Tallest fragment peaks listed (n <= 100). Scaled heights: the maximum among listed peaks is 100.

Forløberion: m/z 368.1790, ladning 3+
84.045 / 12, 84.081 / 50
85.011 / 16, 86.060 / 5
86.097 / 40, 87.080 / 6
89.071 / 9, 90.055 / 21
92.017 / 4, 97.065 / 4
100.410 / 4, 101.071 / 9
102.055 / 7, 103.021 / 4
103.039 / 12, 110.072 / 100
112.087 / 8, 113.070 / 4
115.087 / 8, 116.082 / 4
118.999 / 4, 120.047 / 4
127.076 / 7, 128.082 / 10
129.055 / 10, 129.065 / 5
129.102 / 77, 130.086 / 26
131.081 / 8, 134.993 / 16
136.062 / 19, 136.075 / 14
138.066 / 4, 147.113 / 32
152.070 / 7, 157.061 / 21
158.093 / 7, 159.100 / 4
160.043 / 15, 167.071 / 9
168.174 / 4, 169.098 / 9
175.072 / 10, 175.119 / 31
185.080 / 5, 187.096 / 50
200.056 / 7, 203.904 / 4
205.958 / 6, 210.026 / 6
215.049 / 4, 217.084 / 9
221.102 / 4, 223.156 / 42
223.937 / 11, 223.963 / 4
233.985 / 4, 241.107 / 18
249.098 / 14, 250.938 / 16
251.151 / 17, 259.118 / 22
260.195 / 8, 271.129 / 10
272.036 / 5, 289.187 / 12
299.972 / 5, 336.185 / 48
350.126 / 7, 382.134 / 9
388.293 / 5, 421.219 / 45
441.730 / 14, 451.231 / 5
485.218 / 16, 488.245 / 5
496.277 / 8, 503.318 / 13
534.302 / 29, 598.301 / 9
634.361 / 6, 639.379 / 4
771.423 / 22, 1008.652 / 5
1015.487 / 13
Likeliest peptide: SDEHMDKIK
Confidence in the match: 99%
Modifications: none | Bonds covered: 7 of 8 | Taxon: Saccharomyces cerevisiae | Observed mass: 1101.515 Da
Marked peaks: imm H = 110.072 | y1-H2O+ = 129.102 | imm K-NH3 = 84.081 | imm L/I = 86.097 | y1+ = 147.113 | y1-NH3+ = 130.086 | y6+ = 771.423 | y7-H2O++ = 441.730 | y8+ = 1015.487 | y4+ = 503.318 | imm E-H2O = 84.045 | a2+ = 175.072 | internal DEH = 382.134 | y2+ = 260.195 | imm E = 102.055 | y5+ = 634.361 | y3+ = 388.293

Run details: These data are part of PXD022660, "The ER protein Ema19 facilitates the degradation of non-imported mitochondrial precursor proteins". The study's record names Chlamydomonas reinhardtii and Saccharomyces cerevisiae. Protease: trypsin. Spectra were acquired on Q Exactive HF. These are deconvoluted peaks, so an ion of higher charge, the precursor included, can appear at its 1+ m/z.